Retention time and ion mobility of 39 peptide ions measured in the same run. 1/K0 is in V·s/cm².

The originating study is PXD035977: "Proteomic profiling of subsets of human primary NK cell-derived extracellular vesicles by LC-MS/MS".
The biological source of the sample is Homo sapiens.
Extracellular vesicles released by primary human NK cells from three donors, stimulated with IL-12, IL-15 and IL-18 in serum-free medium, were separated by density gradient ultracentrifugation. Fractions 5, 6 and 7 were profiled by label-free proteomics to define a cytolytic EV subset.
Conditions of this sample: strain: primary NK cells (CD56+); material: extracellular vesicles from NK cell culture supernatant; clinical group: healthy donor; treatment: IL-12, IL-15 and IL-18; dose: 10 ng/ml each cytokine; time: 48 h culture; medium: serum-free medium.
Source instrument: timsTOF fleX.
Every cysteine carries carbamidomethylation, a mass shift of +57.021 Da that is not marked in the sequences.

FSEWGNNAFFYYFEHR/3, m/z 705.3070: 46.6 min, 1/K0 0.917
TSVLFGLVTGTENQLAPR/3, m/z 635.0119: 47.5 min, 1/K0 0.921
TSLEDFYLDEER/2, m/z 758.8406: 33.5 min, 1/K0 1.022
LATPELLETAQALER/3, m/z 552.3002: 41.0 min, 1/K0 0.884
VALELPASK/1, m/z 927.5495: 23.3 min, 1/K0 1.275
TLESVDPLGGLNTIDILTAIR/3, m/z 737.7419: 59.9 min, 1/K0 0.937
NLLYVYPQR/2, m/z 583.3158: 26.1 min, 1/K0 0.906
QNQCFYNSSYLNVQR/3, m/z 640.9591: 25.8 min, 1/K0 0.903
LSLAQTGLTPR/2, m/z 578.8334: 24.4 min, 1/K0 0.900
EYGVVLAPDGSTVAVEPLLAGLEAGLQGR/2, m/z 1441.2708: 61.1 min, 1/K0 1.268
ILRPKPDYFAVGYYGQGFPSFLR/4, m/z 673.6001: 43.9 min, 1/K0 0.906
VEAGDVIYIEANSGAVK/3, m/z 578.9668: 30.1 min, 1/K0 0.896
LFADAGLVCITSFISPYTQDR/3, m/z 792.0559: 58.1 min, 1/K0 0.995
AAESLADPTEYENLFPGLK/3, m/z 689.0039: 48.7 min, 1/K0 0.916
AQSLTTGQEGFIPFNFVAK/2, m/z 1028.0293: 47.5 min, 1/K0 1.179
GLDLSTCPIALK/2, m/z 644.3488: 32.5 min, 1/K0 0.953
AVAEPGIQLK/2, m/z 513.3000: 18.6 min, 1/K0 0.866
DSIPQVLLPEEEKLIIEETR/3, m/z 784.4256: 49.7 min, 1/K0 0.964
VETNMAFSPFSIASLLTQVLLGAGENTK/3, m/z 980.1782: 65.7 min, 1/K0 1.160
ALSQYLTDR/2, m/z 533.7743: 20.0 min, 1/K0 0.870
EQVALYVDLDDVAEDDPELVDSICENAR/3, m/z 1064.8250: 54.6 min, 1/K0 1.198
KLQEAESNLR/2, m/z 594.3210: 8.3 min, 1/K0 0.919
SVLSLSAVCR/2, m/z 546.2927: 24.8 min, 1/K0 0.864
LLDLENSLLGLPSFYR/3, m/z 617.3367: 57.7 min, 1/K0 0.928
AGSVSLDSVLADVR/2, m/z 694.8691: 38.5 min, 1/K0 0.999
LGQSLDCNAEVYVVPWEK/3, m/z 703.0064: 39.6 min, 1/K0 0.975
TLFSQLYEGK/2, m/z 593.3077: 30.9 min, 1/K0 0.920
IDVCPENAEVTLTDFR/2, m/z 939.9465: 38.4 min, 1/K0 1.150
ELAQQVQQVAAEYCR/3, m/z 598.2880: 30.0 min, 1/K0 0.887
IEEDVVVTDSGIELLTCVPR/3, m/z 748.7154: 49.4 min, 1/K0 0.973
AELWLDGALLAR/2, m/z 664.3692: 44.9 min, 1/K0 1.028
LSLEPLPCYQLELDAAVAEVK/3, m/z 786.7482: 55.0 min, 1/K0 1.035
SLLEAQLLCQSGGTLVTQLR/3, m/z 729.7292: 47.4 min, 1/K0 1.002
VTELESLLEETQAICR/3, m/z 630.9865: 48.9 min, 1/K0 0.881
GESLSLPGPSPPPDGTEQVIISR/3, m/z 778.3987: 35.9 min, 1/K0 0.939
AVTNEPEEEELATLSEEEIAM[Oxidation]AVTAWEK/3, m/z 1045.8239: 60.9 min, 1/K0 1.182
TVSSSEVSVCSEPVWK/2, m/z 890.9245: 25.3 min, 1/K0 1.085
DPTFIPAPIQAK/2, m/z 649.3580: 32.2 min, 1/K0 0.950
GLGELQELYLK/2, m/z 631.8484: 36.0 min, 1/K0 0.955